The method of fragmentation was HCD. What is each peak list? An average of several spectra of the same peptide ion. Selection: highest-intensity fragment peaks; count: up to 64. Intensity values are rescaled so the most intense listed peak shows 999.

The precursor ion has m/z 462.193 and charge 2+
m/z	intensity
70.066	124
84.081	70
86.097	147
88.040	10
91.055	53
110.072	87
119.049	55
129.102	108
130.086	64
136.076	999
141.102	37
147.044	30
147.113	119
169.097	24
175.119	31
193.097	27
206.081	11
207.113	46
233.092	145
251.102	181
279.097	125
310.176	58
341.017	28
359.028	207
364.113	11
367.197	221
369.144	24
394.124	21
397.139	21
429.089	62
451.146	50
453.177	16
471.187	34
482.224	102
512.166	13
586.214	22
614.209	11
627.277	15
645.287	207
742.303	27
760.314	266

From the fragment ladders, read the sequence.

The precursor m/z of 462.193 at charge 2+ translates to a neutral mass of 922.371 Da.

Stepping through the y ions from the C-terminus, beginning from water plus a proton (19.018):
y1 147.113: +128.095 = K
y2 310.176: +163.063 = Y
y3 367.197: +57.021 = G
y4 482.224: +115.027 = D
y5 645.287: +163.063 = Y
y6 760.314: +115.027 = D
Last y ion to MH+: 163.06 = Y

b series, read from the N-terminus, starting from a proton (1.007):
b2 279.097: +278.090 = possibly D + Y, or F + M, or M + M(+15.99)
b(n) 614.209: +335.112 = a gap, not read here
Difference between MH+ less water and the last b ion: 291.16 = possibly K + Y

Assigned peptide YDYDGYK, theoretical mass 922.371 Da.

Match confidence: very strong, 99%
Interpreted peaks:
84.081 imm K-NH3
88.040 imm D
129.102 y1-H2O
130.086 y1-NH3
136.076 imm Y
147.113 y1
251.102 a2
279.097 b2
310.176 y2
367.197 y3
394.124 int(DYD)
451.146 int(DYDG)
482.224 y4
586.214 a5
614.209 b5
627.277 y5-H2O
645.287 y5
742.303 y6-H2O
760.314 y6